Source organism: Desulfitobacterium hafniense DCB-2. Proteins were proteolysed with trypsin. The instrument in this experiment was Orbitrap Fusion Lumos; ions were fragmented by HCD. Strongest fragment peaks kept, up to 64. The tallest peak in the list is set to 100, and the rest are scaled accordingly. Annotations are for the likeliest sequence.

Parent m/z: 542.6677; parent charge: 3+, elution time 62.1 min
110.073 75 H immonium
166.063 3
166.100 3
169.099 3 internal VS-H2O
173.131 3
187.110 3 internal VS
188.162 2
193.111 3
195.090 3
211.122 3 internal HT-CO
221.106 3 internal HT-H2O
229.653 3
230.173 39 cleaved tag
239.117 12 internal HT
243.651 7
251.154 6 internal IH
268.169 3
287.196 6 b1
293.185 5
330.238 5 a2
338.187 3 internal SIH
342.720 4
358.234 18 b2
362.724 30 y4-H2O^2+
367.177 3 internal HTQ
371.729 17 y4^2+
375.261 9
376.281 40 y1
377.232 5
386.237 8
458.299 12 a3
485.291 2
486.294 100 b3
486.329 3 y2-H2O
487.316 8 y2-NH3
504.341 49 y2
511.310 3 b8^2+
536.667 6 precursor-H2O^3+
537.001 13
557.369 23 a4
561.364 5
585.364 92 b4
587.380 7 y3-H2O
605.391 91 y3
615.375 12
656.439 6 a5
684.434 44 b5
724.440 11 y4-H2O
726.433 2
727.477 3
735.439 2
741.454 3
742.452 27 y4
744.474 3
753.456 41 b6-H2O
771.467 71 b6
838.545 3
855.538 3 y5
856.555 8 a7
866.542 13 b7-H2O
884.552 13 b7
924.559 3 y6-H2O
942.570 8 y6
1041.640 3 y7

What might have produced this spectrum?
(tmt)-GAQVVSIHTQK(tmt) - high, 99%